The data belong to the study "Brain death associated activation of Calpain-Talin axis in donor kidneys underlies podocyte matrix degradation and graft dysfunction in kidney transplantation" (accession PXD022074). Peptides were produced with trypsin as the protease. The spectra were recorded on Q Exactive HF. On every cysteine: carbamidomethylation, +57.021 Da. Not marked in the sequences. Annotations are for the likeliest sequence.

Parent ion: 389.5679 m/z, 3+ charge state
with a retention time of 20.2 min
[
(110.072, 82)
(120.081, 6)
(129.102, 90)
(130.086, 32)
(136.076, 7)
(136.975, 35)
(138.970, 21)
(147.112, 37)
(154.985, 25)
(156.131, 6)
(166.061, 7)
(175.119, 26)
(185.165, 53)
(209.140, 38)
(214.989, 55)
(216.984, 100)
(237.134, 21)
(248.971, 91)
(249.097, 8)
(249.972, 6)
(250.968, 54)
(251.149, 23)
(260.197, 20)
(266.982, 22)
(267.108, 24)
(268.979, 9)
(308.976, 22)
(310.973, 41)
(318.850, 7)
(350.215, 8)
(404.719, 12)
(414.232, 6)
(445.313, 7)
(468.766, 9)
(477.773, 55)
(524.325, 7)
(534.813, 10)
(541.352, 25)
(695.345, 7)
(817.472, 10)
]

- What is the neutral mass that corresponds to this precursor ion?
  1165.682 Da; that is (m/z − 1.00728) times 3.

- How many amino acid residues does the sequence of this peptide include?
  A total of 10 residues.

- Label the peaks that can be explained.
  immonium H at 110.072 | y1-H2O at 129.102 | y1-NH3 at 130.086 | y1 at 147.112 | a2 at 185.165 | y2 at 260.197 | y8³⁺ at 318.850 | b3 at 350.215 | internal DGKI at 414.232 | y4 at 445.313 | y8-H2O²⁺ at 468.766 | y8²⁺ at 477.773 | y7 at 817.472

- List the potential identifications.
  VIHEKDGKIK
Chance of being right: 99%